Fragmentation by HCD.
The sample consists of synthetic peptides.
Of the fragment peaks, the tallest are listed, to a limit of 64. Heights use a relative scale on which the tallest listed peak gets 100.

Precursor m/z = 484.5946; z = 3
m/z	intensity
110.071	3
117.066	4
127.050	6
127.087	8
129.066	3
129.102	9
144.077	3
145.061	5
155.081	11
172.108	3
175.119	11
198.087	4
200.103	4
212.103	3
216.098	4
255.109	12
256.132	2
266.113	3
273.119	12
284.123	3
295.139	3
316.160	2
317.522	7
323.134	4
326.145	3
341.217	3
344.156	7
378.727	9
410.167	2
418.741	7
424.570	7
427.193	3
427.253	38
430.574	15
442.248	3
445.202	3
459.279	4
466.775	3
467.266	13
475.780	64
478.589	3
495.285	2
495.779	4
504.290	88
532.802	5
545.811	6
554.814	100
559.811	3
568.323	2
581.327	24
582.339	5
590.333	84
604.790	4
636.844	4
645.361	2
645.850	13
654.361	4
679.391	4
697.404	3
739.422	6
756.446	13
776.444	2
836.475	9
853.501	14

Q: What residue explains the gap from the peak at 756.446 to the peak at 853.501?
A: gap=97.055; residue=proline (P); residue mass=97.053

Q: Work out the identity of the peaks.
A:
  175.119 y1 +R
  459.279 y4 +GAR
  756.446 y7 +PTV
  378.727 y7++
  853.501 y8 +P
  427.253 y8++
  475.780 y9++ +P
  504.290 y10++ +G
  554.814 y11++ +T
  590.333 y12++ +A
  654.361 y13++ +Q
  145.061 b2 +GS
  273.119 b3 +Q
  344.156 b4 +A
  445.202 b5 +T
  442.248 y4-NH3
  739.422 y7-NH3
  836.475 y8-NH3
  418.741 y8-NH3++
  466.775 y9-H2O++
  467.266 y9-NH3++
  495.285 y10-H2O++
  495.779 y10-NH3++
  545.811 y11-H2O++
  581.327 y12-H2O++
  645.361 y13-H2O++
  645.850 y13-NH3++
  127.050 b2-H2O
  255.109 b3-H2O
  326.145 b4-H2O
  427.193 b5-H2O
  117.066 a2
  316.160 a4
  478.589 p-H2O+++
  127.087 int(GP-CO)
  129.066 int(GA)
  155.081 int(GP)
  172.108 int(QA-CO)
  198.087 int(SQ-H2O)
  200.103 int(QA)
  216.098 int(SQ)
  582.339 int(PTVGAR)

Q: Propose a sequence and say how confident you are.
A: GSQATGPPPTVGARR
Confidence: 99%
Runners-up: none

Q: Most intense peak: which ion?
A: Ion y11++ is the peak at m/z 554.814: the last 11 residues (TGPPPTVGARR), charge 2+.

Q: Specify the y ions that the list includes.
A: y1, y4, y7, y8, y9, y10, y11, y12 and y13.

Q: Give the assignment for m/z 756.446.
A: You are looking at y7 at m/z 756.446, which corresponds to the last 7 residues (PTVGARR), charge 1+.